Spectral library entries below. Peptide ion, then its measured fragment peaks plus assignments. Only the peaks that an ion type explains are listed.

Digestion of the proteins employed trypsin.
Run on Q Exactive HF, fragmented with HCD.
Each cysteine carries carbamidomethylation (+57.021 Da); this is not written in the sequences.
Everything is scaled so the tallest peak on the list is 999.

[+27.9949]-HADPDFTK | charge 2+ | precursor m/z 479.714
120.081 478 imm(F)
129.103 999 y1-H2O
130.087 440 y1-NH3
138.066 94 a1
147.113 404 y1
166.061 385 b1
209.103 141 a2
219.088 73 b2-H2O
237.098 128 b2
248.161 102 y2
324.131 66 a3
328.114 75 DPD internal
334.116 108 b3-H2O
352.126 253 b3
360.155 67 PDF internal
395.231 86 y3
564.205 92 b5
607.309 158 y5
Match probability: 85%